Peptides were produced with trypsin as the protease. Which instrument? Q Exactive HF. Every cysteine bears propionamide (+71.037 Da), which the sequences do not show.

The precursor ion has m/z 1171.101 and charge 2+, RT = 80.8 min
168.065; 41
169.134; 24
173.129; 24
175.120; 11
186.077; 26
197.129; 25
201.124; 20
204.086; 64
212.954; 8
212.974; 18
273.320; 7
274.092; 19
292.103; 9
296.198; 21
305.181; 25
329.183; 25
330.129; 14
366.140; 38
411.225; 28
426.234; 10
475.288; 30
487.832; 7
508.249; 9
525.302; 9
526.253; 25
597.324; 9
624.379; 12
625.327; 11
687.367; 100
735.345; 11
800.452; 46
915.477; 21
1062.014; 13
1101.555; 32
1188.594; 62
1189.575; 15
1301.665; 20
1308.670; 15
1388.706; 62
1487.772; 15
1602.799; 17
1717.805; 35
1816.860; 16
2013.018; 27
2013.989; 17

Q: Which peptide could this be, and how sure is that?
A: SLQPVVDDVSLSWDLPDGLSAK [high]

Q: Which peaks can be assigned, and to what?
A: 305.181 [y3], 475.288 [y5], 687.367 [y7], 800.452 [y8], 915.477 [y9], 1101.555 [y10], 1188.594 [y11], 1301.665 [y12], 1388.706 [y13], 1487.772 [y14], 1602.799 [y15], 2013.018 [y19], 201.124 [b2], 329.183 [b3], 426.234 [b4], 525.302 [b5], 173.129 [a2], 169.134 [int(PV-CO)], 197.129 [int(PV)], 296.198 [int(PVV)], 330.129 [int(VDD)], 411.225 [int(PVVD)], 526.253 [int(PVVDD)]